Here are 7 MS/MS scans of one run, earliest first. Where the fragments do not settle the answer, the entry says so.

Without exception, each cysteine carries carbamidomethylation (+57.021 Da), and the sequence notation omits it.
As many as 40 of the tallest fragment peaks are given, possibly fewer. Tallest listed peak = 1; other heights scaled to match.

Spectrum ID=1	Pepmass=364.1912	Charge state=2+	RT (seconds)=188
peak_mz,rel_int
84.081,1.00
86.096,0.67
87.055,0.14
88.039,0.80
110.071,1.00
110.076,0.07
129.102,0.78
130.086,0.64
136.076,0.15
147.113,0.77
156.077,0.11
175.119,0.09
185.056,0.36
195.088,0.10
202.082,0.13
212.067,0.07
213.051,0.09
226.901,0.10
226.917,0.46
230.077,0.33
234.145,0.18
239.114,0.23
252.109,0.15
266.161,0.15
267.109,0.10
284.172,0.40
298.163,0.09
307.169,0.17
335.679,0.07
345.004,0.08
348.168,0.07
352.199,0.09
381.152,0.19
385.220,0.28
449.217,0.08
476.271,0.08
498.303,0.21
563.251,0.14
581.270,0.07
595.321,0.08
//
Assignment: HGGEISK (moderate)
Explained peaks:
84.081 → immonium K-NH3
86.096 → immonium L/I
110.071 → immonium H
129.102 → y1-H2O
130.086 → y1-NH3
147.113 → y1
195.088 → b2
234.145 → y2
252.109 → b3
381.152 → b4
476.271 → y4
581.270 → b6

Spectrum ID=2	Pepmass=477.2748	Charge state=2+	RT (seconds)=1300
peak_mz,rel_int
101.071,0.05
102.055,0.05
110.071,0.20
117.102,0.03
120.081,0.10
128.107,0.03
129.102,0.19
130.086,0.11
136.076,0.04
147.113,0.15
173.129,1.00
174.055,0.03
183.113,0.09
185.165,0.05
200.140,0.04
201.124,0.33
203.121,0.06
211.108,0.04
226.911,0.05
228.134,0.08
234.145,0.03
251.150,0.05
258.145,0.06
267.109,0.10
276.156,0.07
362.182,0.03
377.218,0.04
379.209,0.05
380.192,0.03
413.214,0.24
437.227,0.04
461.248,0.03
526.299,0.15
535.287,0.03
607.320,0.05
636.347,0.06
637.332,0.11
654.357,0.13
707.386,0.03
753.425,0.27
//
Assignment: SLVQIHEK (very weak) / SIVQIHEK (very weak) / SLVQLHEK (very weak)
Explained peaks, assuming the first:
101.071 → immonium Q
102.055 → immonium E
110.071 → immonium H
129.102 → y1-H2O
130.086 → y1-NH3
147.113 → y1
173.129 → a2
183.113 → b2-H2O
200.140 → internal-VQ-CO
201.124 → b2
228.134 → internal-VQ
251.150 → internal-IH
258.145 → y2-H2O
267.109 → internal-HE
276.156 → y2
362.182 → internal-IHE-H2O
377.218 → y6(2+)
379.209 → internal-QIH
380.192 → internal-IHE
413.214 → y3
526.299 → y4
636.347 → y5-H2O
637.332 → y5-NH3
654.357 → y5
753.425 → y6

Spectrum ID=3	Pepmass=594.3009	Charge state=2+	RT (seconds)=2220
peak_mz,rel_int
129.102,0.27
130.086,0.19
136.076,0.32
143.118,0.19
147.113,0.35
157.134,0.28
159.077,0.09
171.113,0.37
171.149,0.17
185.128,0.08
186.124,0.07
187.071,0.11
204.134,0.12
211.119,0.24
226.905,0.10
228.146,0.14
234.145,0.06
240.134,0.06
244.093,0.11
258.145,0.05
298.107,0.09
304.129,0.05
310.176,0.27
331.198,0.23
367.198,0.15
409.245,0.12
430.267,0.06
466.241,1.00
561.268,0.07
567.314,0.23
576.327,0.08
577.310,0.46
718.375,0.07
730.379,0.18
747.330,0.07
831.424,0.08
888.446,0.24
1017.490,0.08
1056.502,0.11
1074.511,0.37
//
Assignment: LGEGSYATVYK (very strong)
Explained peaks:
129.102 → y1-H2O
130.086 → y1-NH3
136.076 → immonium Y
143.118 → a2
147.113 → y1
171.113 → b2
244.093 → internal-GEG
310.176 → y2
409.245 → y3
831.424 → y7
888.446 → y8
1017.490 → y9
1056.502 → y10-H2O
1074.511 → y10

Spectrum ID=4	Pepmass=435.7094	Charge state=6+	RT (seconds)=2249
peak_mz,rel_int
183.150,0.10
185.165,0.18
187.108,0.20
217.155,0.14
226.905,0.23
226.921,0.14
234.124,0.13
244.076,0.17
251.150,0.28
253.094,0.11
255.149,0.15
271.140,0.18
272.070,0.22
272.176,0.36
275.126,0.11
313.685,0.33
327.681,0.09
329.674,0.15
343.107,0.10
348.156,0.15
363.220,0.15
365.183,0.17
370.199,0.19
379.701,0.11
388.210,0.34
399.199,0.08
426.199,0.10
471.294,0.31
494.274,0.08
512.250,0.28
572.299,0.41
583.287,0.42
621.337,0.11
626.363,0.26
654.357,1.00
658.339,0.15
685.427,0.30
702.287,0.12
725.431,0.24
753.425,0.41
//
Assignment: IHHLVAIAM[+15.9949]AHEM[+15.9949]GHNLGMDHDK (weak)
Explained peaks:
251.150 → b2
370.199 → b3-H2O
388.210 → b3
399.199 → y3
702.287 → y6

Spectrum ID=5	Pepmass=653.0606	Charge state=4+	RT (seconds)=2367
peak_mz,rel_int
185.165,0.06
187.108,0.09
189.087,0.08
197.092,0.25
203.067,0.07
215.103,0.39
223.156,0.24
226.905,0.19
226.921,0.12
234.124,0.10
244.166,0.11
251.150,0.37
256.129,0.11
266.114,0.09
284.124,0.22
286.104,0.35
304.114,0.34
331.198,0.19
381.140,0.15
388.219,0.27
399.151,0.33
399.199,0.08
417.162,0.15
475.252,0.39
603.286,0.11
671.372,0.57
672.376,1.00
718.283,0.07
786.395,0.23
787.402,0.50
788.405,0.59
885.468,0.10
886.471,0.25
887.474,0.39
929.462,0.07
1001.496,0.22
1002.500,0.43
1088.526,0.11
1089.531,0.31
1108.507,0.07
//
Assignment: IHHLVAIAM[+15.9949]AHEMGHNLGM[+15.9949]DHDK (very weak) / IHHLVAIAMAHEM[+15.9949]GHNLGM[+15.9949]DHDK (very weak)
Explained peaks, assuming the first:
223.156 → a2
251.150 → b2
399.199 → y3
718.283 → y6

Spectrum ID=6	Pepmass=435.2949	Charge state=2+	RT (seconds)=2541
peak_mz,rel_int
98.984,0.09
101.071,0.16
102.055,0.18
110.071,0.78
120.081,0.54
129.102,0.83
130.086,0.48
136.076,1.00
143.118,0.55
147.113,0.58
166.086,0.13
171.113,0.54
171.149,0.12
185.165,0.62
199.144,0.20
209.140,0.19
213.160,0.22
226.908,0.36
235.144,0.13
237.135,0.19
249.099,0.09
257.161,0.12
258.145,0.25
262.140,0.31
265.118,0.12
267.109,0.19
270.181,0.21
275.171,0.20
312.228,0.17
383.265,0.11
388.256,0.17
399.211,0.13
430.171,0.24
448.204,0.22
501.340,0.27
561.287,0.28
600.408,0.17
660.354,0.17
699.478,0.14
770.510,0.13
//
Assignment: VAVVLIQK (very strong)
Explained peaks:
101.071 → immonium Q
129.102 → y1-H2O
130.086 → y1-NH3
143.118 → a2
147.113 → y1
171.113 → b2
257.161 → y2-H2O
258.145 → y2-NH3
270.181 → b3
275.171 → y2
312.228 → internal-VVL
383.265 → internal-AVVL
388.256 → y3
501.340 → y4
600.408 → y5
699.478 → y6
770.510 → y7

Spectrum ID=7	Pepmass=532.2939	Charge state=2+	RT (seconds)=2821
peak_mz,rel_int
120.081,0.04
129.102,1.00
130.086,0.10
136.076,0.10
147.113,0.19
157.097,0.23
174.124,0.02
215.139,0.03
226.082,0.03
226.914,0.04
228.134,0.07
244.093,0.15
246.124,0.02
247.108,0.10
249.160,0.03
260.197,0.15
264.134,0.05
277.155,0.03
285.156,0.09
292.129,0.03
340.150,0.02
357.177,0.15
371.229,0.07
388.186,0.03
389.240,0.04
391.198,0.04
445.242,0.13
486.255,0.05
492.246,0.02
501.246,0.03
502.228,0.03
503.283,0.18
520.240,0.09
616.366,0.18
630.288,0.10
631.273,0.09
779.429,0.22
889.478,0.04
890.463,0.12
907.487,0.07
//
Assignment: GVQYLNEIK (very strong)
Explained peaks:
129.102 → a2
130.086 → y1-NH3
136.076 → immonium Y
147.113 → y1
157.097 → b2
226.082 → internal-NE-H2O
228.134 → internal-VQ
244.093 → internal-NE
249.160 → internal-YL-CO
260.197 → y2
264.134 → internal-QY-CO
277.155 → internal-YL
285.156 → b3
292.129 → internal-QY
357.177 → internal-LNE
371.229 → y3-H2O
389.240 → y3
391.198 → internal-VQY
445.242 → y7-H2O(2+)
486.255 → y4-NH3
503.283 → y4
520.240 → internal-YLNE
616.366 → y5
779.429 → y6
889.478 → y7-H2O
890.463 → y7-NH3
907.487 → y7

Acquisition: Protease: trypsin. MS2 spectra: HCD, acquired on Orbitrap Exploris 480.